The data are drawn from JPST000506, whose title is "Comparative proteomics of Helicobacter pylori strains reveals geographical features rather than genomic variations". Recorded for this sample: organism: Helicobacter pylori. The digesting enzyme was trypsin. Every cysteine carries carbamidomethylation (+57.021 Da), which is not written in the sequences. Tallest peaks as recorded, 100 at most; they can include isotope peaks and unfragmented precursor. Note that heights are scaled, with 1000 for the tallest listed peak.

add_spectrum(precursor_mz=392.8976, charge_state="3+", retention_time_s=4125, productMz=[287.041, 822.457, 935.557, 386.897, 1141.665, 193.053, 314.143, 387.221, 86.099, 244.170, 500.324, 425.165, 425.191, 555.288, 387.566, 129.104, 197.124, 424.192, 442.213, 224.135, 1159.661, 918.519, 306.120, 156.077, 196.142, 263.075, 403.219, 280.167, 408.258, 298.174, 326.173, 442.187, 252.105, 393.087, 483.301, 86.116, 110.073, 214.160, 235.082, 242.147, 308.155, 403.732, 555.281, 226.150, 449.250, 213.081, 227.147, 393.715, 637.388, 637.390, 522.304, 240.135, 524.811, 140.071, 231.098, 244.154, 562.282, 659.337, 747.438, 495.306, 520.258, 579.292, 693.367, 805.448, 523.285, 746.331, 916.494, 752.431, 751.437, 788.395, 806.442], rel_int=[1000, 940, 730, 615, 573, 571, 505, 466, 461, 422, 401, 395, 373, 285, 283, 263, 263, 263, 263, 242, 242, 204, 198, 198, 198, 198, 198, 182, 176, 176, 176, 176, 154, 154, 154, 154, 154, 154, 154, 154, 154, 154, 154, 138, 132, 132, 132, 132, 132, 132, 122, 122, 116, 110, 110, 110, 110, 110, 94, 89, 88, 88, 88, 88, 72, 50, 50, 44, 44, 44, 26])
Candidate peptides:
- QLIANHQKPK - 0.99
Molecular formula: C52H89N17O14
Error: -5.5 ppm
Intensity explained: 40%
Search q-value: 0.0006
Measured neutral mass: 1175.671 Da
Marked peaks: immonium L/I at 86.099; immonium H at 110.073; y(1)-H2O at 129.104; a(2) at 214.160; b(2)-H2O at 224.135; b(2) at 242.147; y(2) at 244.170; parent-H2O(3+) at 386.897; parent-NH3(3+) at 387.221; b(7)(2+) at 403.219; b(4)-H2O at 408.258; y(4)-NH3 at 483.301; y(4) at 500.324; b(5)-H2O at 522.304; b(5)-NH3 at 523.285; y(9)(2+) at 524.811; y(5) at 637.388; y(6) at 751.437; b(7)-NH3 at 788.395; b(7) at 805.448; y(7) at 822.457; b(8)-NH3 at 916.494; y(8)-NH3 at 918.519; y(8) at 935.557